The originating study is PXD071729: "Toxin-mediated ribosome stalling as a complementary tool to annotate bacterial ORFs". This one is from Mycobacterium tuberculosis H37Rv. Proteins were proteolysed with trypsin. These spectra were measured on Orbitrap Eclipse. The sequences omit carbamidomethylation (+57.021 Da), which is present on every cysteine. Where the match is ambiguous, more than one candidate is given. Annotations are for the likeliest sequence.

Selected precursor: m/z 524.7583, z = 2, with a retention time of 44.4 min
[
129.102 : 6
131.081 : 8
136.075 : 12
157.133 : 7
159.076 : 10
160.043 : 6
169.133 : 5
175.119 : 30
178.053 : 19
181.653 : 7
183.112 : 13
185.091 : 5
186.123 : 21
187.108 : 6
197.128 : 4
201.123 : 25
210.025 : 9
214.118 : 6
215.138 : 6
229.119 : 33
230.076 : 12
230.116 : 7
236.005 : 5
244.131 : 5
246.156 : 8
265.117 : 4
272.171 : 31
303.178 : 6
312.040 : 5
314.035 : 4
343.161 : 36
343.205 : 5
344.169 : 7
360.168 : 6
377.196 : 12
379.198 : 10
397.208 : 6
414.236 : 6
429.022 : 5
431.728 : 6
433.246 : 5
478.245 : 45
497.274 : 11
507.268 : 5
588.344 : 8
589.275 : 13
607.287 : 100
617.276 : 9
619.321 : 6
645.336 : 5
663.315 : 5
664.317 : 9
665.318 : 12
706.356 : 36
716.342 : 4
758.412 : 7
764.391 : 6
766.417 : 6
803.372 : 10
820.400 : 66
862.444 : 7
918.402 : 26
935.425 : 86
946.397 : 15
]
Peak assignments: 175.119 is y(1)+, 186.123 is internal-NV-CO, 201.123 is a(2)+, 214.118 is internal-NV, 229.119 is b(2)+, 230.076 is internal-DN, 246.156 is y(2)+, 343.161 is b(3)+, 360.168 is y(3)-NH3+, 377.196 is y(3)+, 478.245 is y(4)+, 589.275 is y(5)-H2O+, 607.287 is y(5)+, 706.356 is y(6)+, 820.400 is y(7)+, 918.402 is y(8)-NH3+, 935.425 is y(8)+
Best hit: IDNVETMAR 0.99
Modifications: none | Calculated monoisotopic mass: 1047.5019 Da | Bonds covered: 8 of 8 | Species: Mycobacterium tuberculosis